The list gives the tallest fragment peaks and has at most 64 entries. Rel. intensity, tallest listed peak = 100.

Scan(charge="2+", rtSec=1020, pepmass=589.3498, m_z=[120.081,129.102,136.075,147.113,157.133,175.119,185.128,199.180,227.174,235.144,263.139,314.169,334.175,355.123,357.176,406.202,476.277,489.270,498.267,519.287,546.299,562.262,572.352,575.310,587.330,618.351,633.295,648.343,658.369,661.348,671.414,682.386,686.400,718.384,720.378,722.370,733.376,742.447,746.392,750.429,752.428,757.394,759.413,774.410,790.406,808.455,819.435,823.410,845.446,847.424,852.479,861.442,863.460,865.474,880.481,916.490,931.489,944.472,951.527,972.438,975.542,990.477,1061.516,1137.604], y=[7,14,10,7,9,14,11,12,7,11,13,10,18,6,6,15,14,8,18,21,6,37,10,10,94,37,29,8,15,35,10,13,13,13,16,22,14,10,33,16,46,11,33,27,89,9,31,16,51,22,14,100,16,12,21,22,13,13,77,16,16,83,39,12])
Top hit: LLAQYLSNKK (strong)
Modified residues: none; Elemental formula: C54H92N14O15; Monoisotopic mass: 1176.6867 Da; Mass error: -1.4 ppm; Matched intensity: 15%; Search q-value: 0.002; Organism: Chlamydomonas reinhardtii; Neutral mass: 1176.685 Da; Residues the ladder does not order: Y5-L6, S7-K9
Peak assignments:
y1-H2O 129.102
imm(Y) 136.075
y1 147.113
a2 199.180
b2 227.174
y4 476.277
y6 752.428
y7-NH3 863.460
y7 880.481
y8 951.527

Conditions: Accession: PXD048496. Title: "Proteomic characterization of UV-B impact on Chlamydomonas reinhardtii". Sample from Chlamydomonas reinhardtii. Recorded for this sample: material: cells, membrane-enriched pellet; treatment: control (UV-B blocked); time: 16 h; medium: High Salt Medium. Cleavage enzyme: trypsin. Instrument of acquisition: Q Exactive HF.